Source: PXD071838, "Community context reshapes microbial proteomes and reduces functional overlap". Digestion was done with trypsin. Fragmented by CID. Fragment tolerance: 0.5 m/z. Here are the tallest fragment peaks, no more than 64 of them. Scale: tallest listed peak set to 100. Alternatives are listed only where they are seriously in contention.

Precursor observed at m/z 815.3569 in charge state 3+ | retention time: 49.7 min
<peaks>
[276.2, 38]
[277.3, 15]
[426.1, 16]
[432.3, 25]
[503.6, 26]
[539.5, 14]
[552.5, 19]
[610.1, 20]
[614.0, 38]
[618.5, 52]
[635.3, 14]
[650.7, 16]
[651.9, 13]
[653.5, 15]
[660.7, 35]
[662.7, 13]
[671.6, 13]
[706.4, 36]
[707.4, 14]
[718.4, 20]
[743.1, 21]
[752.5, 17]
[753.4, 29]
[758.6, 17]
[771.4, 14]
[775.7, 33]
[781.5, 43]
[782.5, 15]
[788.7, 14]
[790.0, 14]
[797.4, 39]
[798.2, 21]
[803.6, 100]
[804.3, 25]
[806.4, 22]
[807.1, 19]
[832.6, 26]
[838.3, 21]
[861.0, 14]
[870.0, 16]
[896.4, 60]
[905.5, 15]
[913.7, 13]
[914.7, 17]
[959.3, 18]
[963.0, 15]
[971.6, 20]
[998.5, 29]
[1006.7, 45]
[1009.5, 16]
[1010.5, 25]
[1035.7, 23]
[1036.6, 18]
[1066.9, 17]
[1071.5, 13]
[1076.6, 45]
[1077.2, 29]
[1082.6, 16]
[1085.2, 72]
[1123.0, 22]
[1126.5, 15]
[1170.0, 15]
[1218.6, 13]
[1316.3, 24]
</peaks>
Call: ISVKDYSM(ox)YDTDNDYDAGVTR 99%
Calculated monoisotopic mass: 2443.0485 Da; Precursor mass error: +0.1 ppm; Matched intensity: 44%; Cleavages seen: 12 of 20; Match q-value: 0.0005; Taxon: Butyrivibrio fibrisolvens; Precursor neutral mass: 2443.049 Da; Residues the ladder does not order: I1-Y6, S7-Y9, T20-R21
Peak identities:
<peaks>
[276.2, 38] = y2
[277.3, 15] = none
[426.1, 16] = none
[432.3, 25] = y4
[503.6, 26] = y5
[539.5, 14] = none
[552.5, 19] = b9(2+)
[610.1, 20] = b10(2+)
[614.0, 38] = y11(2+)
[618.5, 52] = y6
[635.3, 14] = none
[650.7, 16] = none
[651.9, 13] = none
[653.5, 15] = none
[660.7, 35] = b11(2+)
[662.7, 13] = none
[671.6, 13] = y12(2+)
[706.4, 36] = b6
[707.4, 14] = b6 isotope
[718.4, 20] = none
[743.1, 21] = none
[752.5, 17] = none
[753.4, 29] = none
[758.6, 17] = none
[771.4, 14] = none
[775.7, 33] = none
[781.5, 43] = y7
[782.5, 15] = y7 isotope
[788.7, 14] = none
[790.0, 14] = none
[797.4, 39] = none
[798.2, 21] = none
[803.6, 100] = none
[804.3, 25] = none
[806.4, 22] = none
[807.1, 19] = none
[832.6, 26] = b14(2+)
[838.3, 21] = none
[861.0, 14] = none
[870.0, 16] = y15(2+)
[896.4, 60] = y8
[905.5, 15] = none
[913.7, 13] = none
[914.7, 17] = none
[959.3, 18] = none
[963.0, 15] = none
[971.6, 20] = b16(2+)
[998.5, 29] = none
[1006.7, 45] = b17(2+)
[1009.5, 16] = none
[1010.5, 25] = y9
[1035.7, 23] = b18(2+)
[1036.6, 18] = none
[1066.9, 17] = none
[1071.5, 13] = none
[1076.6, 45] = none
[1077.2, 29] = none
[1082.6, 16] = none
[1085.2, 72] = b19(2+)
[1123.0, 22] = none
[1126.5, 15] = b20-18(2+)
[1170.0, 15] = none
[1218.6, 13] = b10
[1316.3, 24] = none
</peaks>